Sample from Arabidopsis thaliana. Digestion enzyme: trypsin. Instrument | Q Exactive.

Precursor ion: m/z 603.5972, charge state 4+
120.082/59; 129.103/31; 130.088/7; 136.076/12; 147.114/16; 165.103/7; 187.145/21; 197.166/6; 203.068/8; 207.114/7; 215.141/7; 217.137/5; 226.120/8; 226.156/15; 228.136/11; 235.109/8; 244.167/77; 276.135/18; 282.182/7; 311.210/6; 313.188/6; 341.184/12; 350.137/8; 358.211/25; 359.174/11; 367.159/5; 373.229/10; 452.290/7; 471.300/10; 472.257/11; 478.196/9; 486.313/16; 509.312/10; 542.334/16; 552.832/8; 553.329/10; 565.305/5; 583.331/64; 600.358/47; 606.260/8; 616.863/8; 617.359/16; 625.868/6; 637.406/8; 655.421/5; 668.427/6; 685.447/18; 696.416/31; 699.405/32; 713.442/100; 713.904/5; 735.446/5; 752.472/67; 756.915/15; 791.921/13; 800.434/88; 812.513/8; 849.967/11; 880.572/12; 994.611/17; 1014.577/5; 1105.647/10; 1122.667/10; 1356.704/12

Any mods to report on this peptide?
Modifications to report: none.

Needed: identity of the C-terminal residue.
Lysine, symbol K.

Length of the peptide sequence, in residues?
The peptide has 21 residues.

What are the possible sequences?
KLMLNLVSDFQQNKPLALNPK
Estimated probability: 99%

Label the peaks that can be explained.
[(120.082, "immonium F"), (129.103, "y1-H2O+"), (130.088, "y1-NH3+"), (147.114, "y1+"), (203.068, "int. SD"), (226.156, "y2-H2O+"), (228.136, "int. LN"), (244.167, "y2+"), (276.135, "int. FQ"), (282.182, "int. PLA"), (341.184, "y3-NH3+"), (350.137, "int. SDF"), (358.211, "y3+"), (373.229, "b3+"), (471.300, "y4+"), (478.196, "int. SDFQ"), (486.313, "b4+"), (509.312, "int. PLALN"), (542.334, "y5+"), (553.329, "y10-NH3++"), (583.331, "b5-NH3+"), (600.358, "b5+"), (617.359, "y11-NH3++"), (625.868, "y11++"), (655.421, "y6+"), (685.447, "a6+"), (696.416, "b6-NH3+"), (699.405, "y12++"), (713.442, "b6+"), (735.446, "y7-NH3+"), (752.472, "y7+"), (756.915, "y13++"), (791.921, "y14-NH3++"), (800.434, "y14++"), (812.513, "b7+"), (849.967, "y15++"), (880.572, "y8+"), (994.611, "y9+"), (1014.577, "b9+"), (1105.647, "y10-NH3+"), (1122.667, "y10+")]

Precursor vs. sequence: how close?
Theoretical m/z 603.5924; mass error +7.9 ppm.

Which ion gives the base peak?
m/z 713.442 is due to b6+, that is, the first 6 residues (KLMLNL), charge 1+.